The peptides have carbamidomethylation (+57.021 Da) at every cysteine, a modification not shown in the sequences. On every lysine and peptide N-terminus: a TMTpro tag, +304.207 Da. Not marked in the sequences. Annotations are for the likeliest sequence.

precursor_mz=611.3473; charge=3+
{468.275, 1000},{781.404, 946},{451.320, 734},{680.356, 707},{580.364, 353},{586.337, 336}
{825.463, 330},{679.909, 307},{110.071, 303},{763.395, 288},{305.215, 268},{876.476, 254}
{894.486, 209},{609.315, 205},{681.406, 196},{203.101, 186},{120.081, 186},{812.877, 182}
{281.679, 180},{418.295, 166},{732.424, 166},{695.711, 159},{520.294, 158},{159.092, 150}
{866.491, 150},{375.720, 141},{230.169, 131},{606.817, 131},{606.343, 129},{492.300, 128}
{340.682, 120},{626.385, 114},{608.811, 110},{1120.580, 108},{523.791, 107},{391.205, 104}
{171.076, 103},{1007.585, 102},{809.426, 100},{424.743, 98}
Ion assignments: y1 +K at 451.320 | y2 +E at 580.364 | y3 +T at 681.406 | y5 +GS at 825.463 | b1 +Y at 468.275 | b3 +PD at 680.356 | b4 +T at 781.404 | b5 +L at 894.486 | y2-H2O^2+ at 281.679 | y4-H2O^2+ at 375.720 | b4-H2O at 763.395 | b5-H2O at 876.476 | a5 at 866.491 | whole tag at 305.215
What it could be:
* YPDTLLGSTEK, very high, 99%
Modifications: only the fixed ones
Formula: C70[13C]14H136N14[15N]4O26
Calculated monoisotopic mass: 1831.0224 Da
Mass error: -1.3 ppm
Share of listed intensity explained: 58%
Protein's organism: Homo sapiens
Observed mass: 1831.020 Da
Stretches of unproven order: P2-D3, G7-S8

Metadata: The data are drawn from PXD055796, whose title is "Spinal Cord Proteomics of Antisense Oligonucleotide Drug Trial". Sample source (organism): Homo sapiens. Experimental condition: run type: fraction series; material: spinal cord tissue; extract: high-pH reversed-phase peptide fraction; fraction: 87. The protease used was trypsin. MS instrument: Orbitrap Astral | fragmentation: HCD.